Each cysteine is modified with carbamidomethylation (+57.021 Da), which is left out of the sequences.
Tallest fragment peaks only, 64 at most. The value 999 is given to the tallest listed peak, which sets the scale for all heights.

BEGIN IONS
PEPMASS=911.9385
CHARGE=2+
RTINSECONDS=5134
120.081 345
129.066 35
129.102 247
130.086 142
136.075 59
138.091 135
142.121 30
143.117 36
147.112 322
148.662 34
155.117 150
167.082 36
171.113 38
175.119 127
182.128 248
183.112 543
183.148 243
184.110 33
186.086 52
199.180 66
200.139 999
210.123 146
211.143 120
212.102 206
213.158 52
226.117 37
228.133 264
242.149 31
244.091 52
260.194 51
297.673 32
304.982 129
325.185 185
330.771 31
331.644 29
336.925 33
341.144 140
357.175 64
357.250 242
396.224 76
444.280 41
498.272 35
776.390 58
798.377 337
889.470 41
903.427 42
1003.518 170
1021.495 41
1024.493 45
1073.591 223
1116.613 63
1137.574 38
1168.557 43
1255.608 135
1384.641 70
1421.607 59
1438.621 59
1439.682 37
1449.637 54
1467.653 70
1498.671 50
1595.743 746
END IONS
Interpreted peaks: none
Top candidate: none found

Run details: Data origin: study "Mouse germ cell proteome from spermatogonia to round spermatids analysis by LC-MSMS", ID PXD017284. Sampled organism(s): Mus musculus. Sample details: material: male germ cells; fraction: fraction 5. Enzyme: trypsin. How were the spectra acquired? On Q Exactive HF, using HCD.